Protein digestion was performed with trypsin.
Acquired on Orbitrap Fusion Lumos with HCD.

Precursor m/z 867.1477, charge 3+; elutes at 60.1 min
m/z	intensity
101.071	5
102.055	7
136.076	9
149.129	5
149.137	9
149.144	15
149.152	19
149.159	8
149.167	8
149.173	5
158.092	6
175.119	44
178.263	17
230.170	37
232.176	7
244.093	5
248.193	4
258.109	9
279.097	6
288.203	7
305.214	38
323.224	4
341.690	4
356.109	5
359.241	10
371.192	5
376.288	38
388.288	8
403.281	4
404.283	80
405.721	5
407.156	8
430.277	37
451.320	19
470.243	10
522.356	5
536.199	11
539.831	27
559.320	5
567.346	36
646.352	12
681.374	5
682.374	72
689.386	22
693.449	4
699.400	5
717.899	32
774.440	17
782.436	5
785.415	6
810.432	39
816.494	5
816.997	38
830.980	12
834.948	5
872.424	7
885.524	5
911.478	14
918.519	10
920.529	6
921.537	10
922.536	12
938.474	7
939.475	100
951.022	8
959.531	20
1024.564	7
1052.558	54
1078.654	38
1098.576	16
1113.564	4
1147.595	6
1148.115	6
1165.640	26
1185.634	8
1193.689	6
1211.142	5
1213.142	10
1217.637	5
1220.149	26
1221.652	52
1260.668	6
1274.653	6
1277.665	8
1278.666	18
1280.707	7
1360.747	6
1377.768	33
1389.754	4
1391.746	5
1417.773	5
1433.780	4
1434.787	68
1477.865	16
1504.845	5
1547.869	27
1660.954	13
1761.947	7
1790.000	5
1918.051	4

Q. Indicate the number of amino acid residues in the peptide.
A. It contains 18 residues.

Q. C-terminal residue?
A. Arginine (R).

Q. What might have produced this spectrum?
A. [TMTpro]-VYDQELLGPSDK[TMTpro]SEAALR (0.99)

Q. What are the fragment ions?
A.
mz,ion
101.071,imm(Q)
102.055,imm(E)
136.076,imm(Y)
158.092,y1-NH3
175.119,y1
244.093,int(DQ)
258.109,int(QE)
279.097,int(YD)
288.203,y2
305.214,tag ion
359.241,y3
371.192,int(QEL)
376.288,a1
404.283,b1
407.156,int(YDQ)
430.277,y4
536.199,int(YDQE)
539.831,y7++
559.320,y5
567.346,b2
646.352,y6
682.374,b3
689.386,y10++
717.899,y11++
774.440,y12++
782.436,a4
810.432,b4
830.980,y13++
911.478,a5
939.475,b5
951.022,y15-NH3++
959.531,y15++
1024.564,a6
1052.558,b6
1078.654,y7
1098.576,y17++
1165.640,b7
1193.689,y8
1280.707,y9
1360.747,y10-NH3
1377.768,y10
1417.773,y11-NH3
1434.787,y11
1547.869,y12
1660.954,y13
1790.000,y14
1918.051,y15

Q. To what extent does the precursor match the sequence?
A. Calculated m/z: 867.1456; error: +2.4 ppm.